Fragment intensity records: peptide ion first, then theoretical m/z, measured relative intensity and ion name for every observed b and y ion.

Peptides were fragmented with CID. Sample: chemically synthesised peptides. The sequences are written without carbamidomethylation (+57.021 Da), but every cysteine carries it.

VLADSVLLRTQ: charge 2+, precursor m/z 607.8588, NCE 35
213.160 [94] [b(2)] 248.124 [312] [y(2)]
284.197 [31] [b(3)] 399.224 [125] [b(4)]
404.225 [1000] [y(3)] 484.300 [62] [b(9)^2]
486.256 [94] [b(5)] 501.783 [125] [y(9)^2]
517.309 [594] [y(4)] 534.824 [94] [b(10)^2]
558.325 [531] [y(10)^2] 585.324 [344] [b(6)]
630.393 [781] [y(5)] 698.408 [344] [b(7)]
729.462 [156] [y(6)] 811.492 [500] [b(8)]
816.494 [156] [y(7)] 931.521 [188] [y(8)]
967.594 [875] [b(9)] 1002.558 [312] [y(9)]
1068.641 [500] [b(10)]

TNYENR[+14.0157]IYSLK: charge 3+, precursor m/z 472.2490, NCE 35
216.098 [90] [b(2)] 347.229 [20] [y(3)]
379.161 [30] [b(3)] 397.250 [10] [y(6)^2]
454.272 [170] [y(7)^2] 510.292 [80] [y(4)]
518.793 [150] [y(8)^2] 600.325 [1000] [y(9)^2]
622.247 [10] [b(5)] 623.376 [20] [y(5)]
657.346 [90] [y(10)^2]

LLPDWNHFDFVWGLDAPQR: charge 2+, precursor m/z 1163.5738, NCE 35
400.230 [60] [y(3)] 471.267 [290] [y(4)]
586.294 [70] [y(5)] 699.378 [40] [y(6)]
756.400 [150] [y(7)] 794.389 [30] [y(13)^2]
876.436 [50] [b(7)] 942.479 [260] [y(8)]
944.450 [120] [y(15)^2] 1001.963 [20] [y(16)^2]
1012.489 [20] [b(17)^2] 1023.505 [70] [b(8)]
1041.548 [260] [y(9)] 1050.490 [1000] [y(17)^2]
1107.032 [70] [y(18)^2] 1138.532 [90] [b(9)]
1188.616 [170] [y(10)] 1285.600 [60] [b(10)]
1303.643 [170] [y(11)] 1384.668 [150] [b(11)]
1450.711 [170] [y(12)] 1570.748 [110] [b(12)]
1587.770 [140] [y(13)] 1627.769 [20] [b(13)]
1701.813 [70] [y(14)] 1740.853 [50] [b(14)]
1855.880 [210] [b(15)] 1926.917 [60] [b(16)]

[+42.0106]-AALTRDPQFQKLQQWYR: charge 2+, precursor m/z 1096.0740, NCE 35
399.224 [30] [b(4)] 524.262 [30] [y(3)]
555.325 [110] [b(5)] 652.320 [70] [y(4)]
670.352 [940] [b(6)] 761.402 [100] [y(11)^2]
780.379 [60] [y(5)] 893.463 [80] [y(6)]
895.463 [60] [b(8)] 896.966 [30] [y(13)^2]
947.490 [20] [y(14)^2] 1004.032 [10] [y(15)^2]
1021.558 [60] [y(7)] 1039.550 [20] [y(16)^2]
1042.532 [50] [b(9)] 1149.616 [50] [y(8)]
1170.590 [80] [b(10)] 1296.685 [50] [y(9)]
1298.685 [70] [b(11)] 1411.769 [30] [b(12)]
1521.796 [1000] [y(11)] 1539.828 [30] [b(13)]
1636.823 [50] [y(12)] 1667.886 [10] [b(14)]

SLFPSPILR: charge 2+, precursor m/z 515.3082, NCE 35
201.123 [120] [b(2)] 341.716 [80] [y(6)^2]
348.192 [330] [b(3)] 415.250 [1000] [y(7)^2]
498.340 [30] [y(4)] 585.372 [30] [y(5)]
682.425 [900] [y(6)] 829.493 [160] [y(7)]

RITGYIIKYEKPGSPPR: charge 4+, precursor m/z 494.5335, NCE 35
175.119 [73] [y(1)] 185.116 [36] [y(3)^2]
214.634 [36] [b(4)^2] 272.172 [109] [y(2)]
305.669 [473] [y(6)^2] 352.708 [55] [b(6)^2]
369.224 [400] [y(3)] 370.222 [109] [b(9)^3]
371.240 [55] [b(3)] 386.880 [291] [y(10)^3]
409.250 [73] [b(7)^2] 413.236 [291] [b(10)^3]
424.575 [200] [y(11)^3] 428.262 [236] [b(4)]
434.238 [91] [y(8)^2] 456.257 [236] [y(4)]
462.270 [109] [y(12)^3] 473.298 [146] [b(8)^2]
488.285 [109] [b(12)^3] 507.293 [55] [b(13)^3]
513.278 [345] [y(5)] 515.769 [655] [y(9)^2]
516.624 [582] [y(13)^3] 535.631 [73] [y(14)^3]
536.303 [36] [b(14)^3] 554.829 [73] [b(9)^2]
568.654 [36] [b(15)^3] 569.314 [91] [y(15)^3]
579.817 [636] [y(10)^2] 591.325 [727] [b(5)]
607.009 [109] [y(16)^3] 610.331 [1000] [y(6)]
619.351 [345] [b(10)^2] 636.359 [236] [y(11)^2]
683.398 [655] [b(11)^2] 692.901 [109] [y(12)^2]
704.409 [836] [b(6)] 738.426 [73] [y(7)]
760.435 [55] [b(13)^2] 802.943 [36] [y(14)^2]
803.951 [36] [b(14)^2] 817.493 [545] [b(7)]
853.467 [36] [y(15)^2] 867.468 [36] [y(8)]
945.588 [73] [b(8)] 1030.532 [36] [y(9)]